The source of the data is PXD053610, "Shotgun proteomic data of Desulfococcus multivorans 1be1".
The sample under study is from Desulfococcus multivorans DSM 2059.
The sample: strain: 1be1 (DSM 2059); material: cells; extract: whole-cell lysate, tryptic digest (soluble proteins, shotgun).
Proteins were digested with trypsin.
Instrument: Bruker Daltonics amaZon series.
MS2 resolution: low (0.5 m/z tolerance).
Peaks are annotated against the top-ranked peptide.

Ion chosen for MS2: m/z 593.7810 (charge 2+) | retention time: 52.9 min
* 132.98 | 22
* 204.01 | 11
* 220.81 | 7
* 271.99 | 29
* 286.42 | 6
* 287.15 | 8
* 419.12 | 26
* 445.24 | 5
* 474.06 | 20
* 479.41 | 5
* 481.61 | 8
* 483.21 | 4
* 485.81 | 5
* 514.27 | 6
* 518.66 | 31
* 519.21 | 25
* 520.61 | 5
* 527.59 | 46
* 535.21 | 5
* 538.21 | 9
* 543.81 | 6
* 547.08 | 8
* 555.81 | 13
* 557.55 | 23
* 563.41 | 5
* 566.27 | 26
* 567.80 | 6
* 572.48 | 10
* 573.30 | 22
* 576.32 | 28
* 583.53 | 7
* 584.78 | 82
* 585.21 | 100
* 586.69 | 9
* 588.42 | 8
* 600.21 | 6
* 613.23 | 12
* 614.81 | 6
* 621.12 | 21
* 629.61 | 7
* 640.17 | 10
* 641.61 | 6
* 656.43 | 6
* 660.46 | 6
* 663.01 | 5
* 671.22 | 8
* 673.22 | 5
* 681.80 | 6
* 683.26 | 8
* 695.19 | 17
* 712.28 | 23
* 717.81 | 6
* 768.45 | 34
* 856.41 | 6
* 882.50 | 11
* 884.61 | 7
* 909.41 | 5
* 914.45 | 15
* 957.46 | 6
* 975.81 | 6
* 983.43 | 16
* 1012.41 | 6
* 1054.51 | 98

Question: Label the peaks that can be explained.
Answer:
- y1, 132.98
- y2, 204.01
- y3-H2O, 287.15
- y4, 419.12
- b4, 474.06
- b9^2, 527.59
- y5, 566.27
- precursor-H2O^2, 585.21
- b5, 621.12
- y6-H2O, 695.19
- b6, 768.45
- b7, 882.50
- b8, 983.43
- b9, 1054.51

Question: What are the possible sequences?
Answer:
#1 KSEEFFNTAN [very strong, 99%]